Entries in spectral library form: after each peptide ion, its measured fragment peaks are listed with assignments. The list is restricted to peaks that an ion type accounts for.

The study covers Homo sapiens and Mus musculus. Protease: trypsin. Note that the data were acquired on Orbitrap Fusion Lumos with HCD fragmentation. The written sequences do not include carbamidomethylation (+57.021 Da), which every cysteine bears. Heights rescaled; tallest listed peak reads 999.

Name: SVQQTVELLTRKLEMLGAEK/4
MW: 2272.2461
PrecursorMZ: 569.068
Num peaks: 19
147.113 71 y1
159.113 999 a2
187.108 259 b2
315.167 54 b3
404.214 76 y4
611.017 116 y16^3
638.359 81 y11^2
653.704 54 y17^3
694.900 169 y12^2
696.391 60 y18^3
696.723 98 y18^3 iso1
751.442 200 y13^2
815.963 284 y14^2
816.463 364 y14^2 iso1
865.497 76 y15^2
865.998 140 y15^2 iso1
916.020 161 y16^2
916.523 219 y16^2 iso1
980.550 59 b9-H2O
Certainty: 99%

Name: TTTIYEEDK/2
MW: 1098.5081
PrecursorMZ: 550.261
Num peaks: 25
147.113 52 y1
175.108 340 a2
185.092 129 b2-H2O
187.144 134 TI-CO internal
197.129 39 TI-H2O internal
203.103 245 b2
215.139 40 TI internal
262.140 144 y2
286.140 182 b3-H2O
293.113 46 YE internal
304.150 25 b3
373.172 79 y3-H2O
391.182 103 y3
399.224 33 b4-H2O
422.156 39 YEE internal
440.208 47 y7-H2O^2
502.214 45 y4-H2O
520.225 157 y4
537.182 57 YEED internal
665.276 22 y5-H2O
683.287 833 y5
796.371 391 y6
879.408 46 y7-H2O
897.418 999 y7
998.465 81 y8
Certainty: 99%